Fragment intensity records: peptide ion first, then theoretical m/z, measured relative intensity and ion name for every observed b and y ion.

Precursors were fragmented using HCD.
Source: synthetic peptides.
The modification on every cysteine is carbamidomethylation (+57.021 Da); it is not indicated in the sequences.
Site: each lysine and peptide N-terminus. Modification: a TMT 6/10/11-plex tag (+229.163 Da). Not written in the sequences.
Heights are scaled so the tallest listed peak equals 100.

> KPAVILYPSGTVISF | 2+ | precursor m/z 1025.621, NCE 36
-----
166.086;3 "y1+"
253.118;10 "y2+"
587.428;56 "b1+"
622.413;100 "b7++"
714.455;5 "b9++"
742.966;5 "b10++"
755.518;8 "b3+"
793.490;10 "b11++"
807.425;3 "y8+"
854.586;23 "b4+"
967.670;30 "b5+"
1080.755;41 "b6+"
1243.818;36 "b7+"
-----

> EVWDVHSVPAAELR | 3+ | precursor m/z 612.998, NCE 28
-----
175.119;5 "y1+"
288.203;21 "y2+"
328.690;5 "y6++"
359.213;2 "b1+"
458.281;4 "b2+"
488.283;1 "y4+"
490.270;24 "y9++"
498.261;40 "b6++"
539.804;31 "y10++"
541.777;51 "b7++"
559.320;3 "y5+"
591.311;14 "b8++"
639.838;1 "b9++"
644.361;2 "b3+"
656.373;100 "y6+"
675.356;1 "b10++"
710.875;1 "b11++"
755.441;15 "y7+"
759.387;64 "b4+"
775.396;6 "b12++"
842.473;39 "y8+"
858.456;31 "b5+"
979.532;3 "y9+"
-----

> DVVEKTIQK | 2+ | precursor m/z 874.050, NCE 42
-----
345.197;100 "b1+"
376.276;48 "y1+"
444.266;56 "b2+"
504.334;38 "y2+"
538.366;7 "y5++"
543.334;39 "b3+"
565.845;9 "b6++"
602.887;5 "y6++"
617.418;18 "y3+"
652.421;7 "y7++"
672.377;38 "b4+"
686.416;5 "b8++"
701.955;11 "y8++"
718.466;25 "y4+"
1029.635;25 "b5+"
1075.724;9 "y5+"
1130.682;15 "b6+"
1204.767;9 "y6+"
1243.766;8 "b7+"
1303.835;7 "y7+"
1371.825;6 "b8+"
1402.903;4 "y8+"
-----

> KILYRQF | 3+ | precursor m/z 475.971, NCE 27
-----
166.086;77 "y1+"
294.145;13 "y2+"
294.218;50 "b1++"
350.760;55 "b2++"
407.302;94 "b3++"
488.833;100 "b4++"
566.884;67 "b5++"
613.309;15 "y4+"
726.393;23 "y5+"
839.477;22 "y6+"
-----

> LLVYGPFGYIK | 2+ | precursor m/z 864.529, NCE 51
-----
343.254;100 "b1+"
376.276;16 "y1+"
456.338;54 "b2+"
489.360;6 "y2+"
555.407;14 "b3+"
652.423;1 "y3+"
709.445;2 "y4+"
718.470;2 "b4+"
775.492;3 "b5+"
-----

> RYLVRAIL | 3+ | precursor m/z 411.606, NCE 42
-----
132.102;84 "y1+"
193.639;100 "b1++"
245.186;4 "y2+"
275.171;40 "b2++"
286.200;8 "y5++"
331.713;84 "b3++"
381.247;88 "b4++"
386.271;24 "b1+"
494.816;24 "b6++"
549.335;8 "b2+"
571.393;84 "y5+"
662.419;24 "b3+"
684.477;40 "y6+"
761.487;36 "b4+"
847.540;32 "y7+"
-----

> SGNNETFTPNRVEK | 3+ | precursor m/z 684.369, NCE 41
-----
317.202;56 "b1+"
374.224;30 "b2+"
376.276;97 "y1+"
380.748;8 "y4++"
437.769;2 "y5++"
486.295;31 "y6++"
488.267;66 "b3+"
505.318;98 "y2+"
536.819;9 "y7++"
602.310;98 "b4+"
604.387;70 "y3+"
610.353;8 "y8++"
660.877;30 "y9++"
724.360;14 "b11++"
725.399;13 "y10++"
731.352;100 "b5+"
773.894;7 "b12++"
782.420;9 "y11++"
832.400;84 "b6+"
838.416;10 "b13++"
867.952;12 "y13++"
874.531;4 "y5+"
971.584;24 "y6+"
979.468;32 "b7+"
1072.631;8 "y7+"
1080.516;22 "b8+"
1219.700;7 "y8+"
1291.612;5 "b10+"
1320.747;7 "y9+"
-----

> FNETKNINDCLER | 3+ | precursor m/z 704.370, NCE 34
-----
175.119;75 "y1+"
377.239;18 "b1+"
491.282;5 "b2+"
517.240;8 "y8++"
539.818;20 "b5++"
577.276;83 "y4+"
596.840;32 "b6++"
620.324;17 "b3+"
653.382;31 "b7++"
695.869;23 "y9++"
710.403;18 "b8++"
721.372;7 "b4+"
746.393;25 "y10++"
767.917;100 "b9++"
810.914;9 "y11++"
847.932;23 "b10++"
867.936;11 "y12++"
904.474;14 "b11++"
919.430;10 "y7+"
968.996;47 "b12++"
1033.473;10 "y8+"
-----

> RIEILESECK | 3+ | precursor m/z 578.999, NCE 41
-----
193.639;11 "b1++"
250.181;1 "b2++"
268.657;7 "y2++"
314.703;100 "b3++"
371.245;20 "b4++"
376.276;47 "y1+"
386.271;10 "b1+"
427.787;25 "b5++"
492.308;46 "b6++"
499.355;1 "b2+"
535.824;14 "b7++"
536.306;66 "y2+"
628.398;30 "b3+"
665.349;23 "y3+"
680.361;4 "b9++"
741.482;23 "b4+"
752.381;49 "y4+"
854.566;11 "b5+"
881.424;22 "y5+"
983.609;14 "b6+"
994.508;7 "y6+"
1070.641;3 "b7+"
1107.592;3 "y7+"
1199.683;5 "b8+"
-----

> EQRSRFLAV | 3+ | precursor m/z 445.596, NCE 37
-----
118.086;69 "y1+"
189.123;43 "y2+"
322.190;22 "b3++"
359.213;100 "b1+"
365.706;6 "b4++"
424.759;4 "y7++"
443.756;17 "b5++"
487.271;28 "b2+"
488.788;81 "y8++"
517.291;7 "b6++"
573.833;9 "b7++"
605.377;2 "y5+"
609.351;4 "b8++"
692.409;11 "y6+"
-----

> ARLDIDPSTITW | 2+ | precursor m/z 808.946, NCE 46
-----
205.097;25 "y1+"
301.207;7 "b1+"
306.145;13 "y2+"
457.269;100 "b6++"
505.795;7 "b7++"
549.311;6 "b8++"
570.393;4 "b3+"
599.835;1 "b9++"
685.419;50 "b4+"
798.503;9 "b5+"
913.530;76 "b6+"
1097.615;2 "b8+"
-----

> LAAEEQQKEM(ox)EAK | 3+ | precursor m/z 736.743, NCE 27
-----
343.254;67 "b1+"
376.276;33 "y1+"
414.291;33 "b2+"
447.313;50 "y2+"
485.328;17 "b3+"
605.349;17 "y6++"
614.371;33 "b4+"
678.898;50 "b8++"
723.391;17 "y4+"
733.408;33 "y8++"
743.414;100 "b5+"
797.929;33 "y9++"
862.451;17 "y10++"
881.458;50 "b11++"
897.969;33 "y11++"
916.977;33 "b12++"
933.488;67 "y12++"
-----

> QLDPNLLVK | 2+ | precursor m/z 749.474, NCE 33
-----
358.229;24 "b1+"
376.276;29 "y1+"
471.313;13 "b2+"
475.344;16 "y2+"
586.340;100 "b3+"
588.428;10 "y3+"
701.512;5 "y4+"
797.435;6 "b5+"
815.555;1 "y5+"
910.520;9 "b6+"
912.608;88 "y6+"
1023.604;12 "b7+"
1027.635;9 "y7+"
1122.672;10 "b8+"
1140.719;9 "y8+"
-----

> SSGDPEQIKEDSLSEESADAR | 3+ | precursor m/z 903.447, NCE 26
-----
175.119;4 "y1+"
246.156;76 "y2+"
317.202;3 "b1+"
361.183;1 "y3+"
404.234;1 "b2+"
519.252;6 "y5+"
576.283;74 "b4+"
648.295;4 "y6+"
700.893;7 "b9++"
765.414;8 "b10++"
777.337;1 "y7+"
802.378;4 "b6+"
822.928;41 "b11++"
833.410;5 "y13++"
864.369;3 "y8+"
866.444;4 "b12++"
889.952;3 "y14++"
922.986;8 "b13++"
930.437;2 "b7+"
953.981;8 "y15++"
966.502;4 "b14++"
977.453;2 "y9+"
1031.023;7 "b15++"
1043.521;1 "b8+"
1064.485;15 "y10+"
1067.029;100 "y17++"
1095.544;10 "b16++"
1139.060;1 "b17++"
1153.053;2 "y19++"
1174.579;3 "b18++"
1179.512;2 "y11+"
1196.569;3 "y20++"
1232.092;79 "b19++"
1267.611;5 "b20++"
1308.555;2 "y12+"
-----